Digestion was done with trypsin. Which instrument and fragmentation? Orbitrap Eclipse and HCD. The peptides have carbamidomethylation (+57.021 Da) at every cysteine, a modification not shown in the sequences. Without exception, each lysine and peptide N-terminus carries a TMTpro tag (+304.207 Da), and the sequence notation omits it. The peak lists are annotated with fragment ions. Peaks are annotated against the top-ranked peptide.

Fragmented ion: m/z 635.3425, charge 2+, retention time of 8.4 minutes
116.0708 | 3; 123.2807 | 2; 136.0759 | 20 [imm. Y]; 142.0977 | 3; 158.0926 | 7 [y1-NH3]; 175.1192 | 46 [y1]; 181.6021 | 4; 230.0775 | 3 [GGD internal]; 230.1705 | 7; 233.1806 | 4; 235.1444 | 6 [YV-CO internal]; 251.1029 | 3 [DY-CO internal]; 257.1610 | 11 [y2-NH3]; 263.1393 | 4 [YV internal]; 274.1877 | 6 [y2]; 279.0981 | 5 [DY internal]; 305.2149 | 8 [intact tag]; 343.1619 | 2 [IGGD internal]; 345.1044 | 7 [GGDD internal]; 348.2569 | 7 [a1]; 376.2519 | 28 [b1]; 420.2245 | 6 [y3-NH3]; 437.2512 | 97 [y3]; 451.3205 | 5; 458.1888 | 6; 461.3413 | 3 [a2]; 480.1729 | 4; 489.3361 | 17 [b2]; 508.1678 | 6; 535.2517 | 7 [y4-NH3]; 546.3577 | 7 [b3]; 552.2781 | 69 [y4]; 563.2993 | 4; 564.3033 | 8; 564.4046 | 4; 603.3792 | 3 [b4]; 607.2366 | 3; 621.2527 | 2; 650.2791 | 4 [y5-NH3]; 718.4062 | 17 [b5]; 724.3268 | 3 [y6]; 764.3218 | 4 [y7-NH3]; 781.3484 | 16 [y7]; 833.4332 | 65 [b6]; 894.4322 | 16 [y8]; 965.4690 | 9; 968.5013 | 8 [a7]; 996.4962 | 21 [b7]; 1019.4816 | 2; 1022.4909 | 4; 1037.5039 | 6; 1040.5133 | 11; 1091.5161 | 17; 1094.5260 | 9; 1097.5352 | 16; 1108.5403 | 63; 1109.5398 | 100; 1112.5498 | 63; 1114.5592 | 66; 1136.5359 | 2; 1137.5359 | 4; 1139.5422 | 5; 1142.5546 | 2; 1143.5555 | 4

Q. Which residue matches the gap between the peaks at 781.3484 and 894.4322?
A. They sit 113.0838 apart, and that matches leucine or isoleucine (L/I) (residue mass 113.0841).

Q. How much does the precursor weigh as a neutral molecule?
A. 1268.670 Da; that is (m/z − 1.00728) times 2.

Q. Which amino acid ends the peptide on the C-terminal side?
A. R, that is, arginine.

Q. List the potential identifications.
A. AIGGDDYVR
Estimated probability: 99%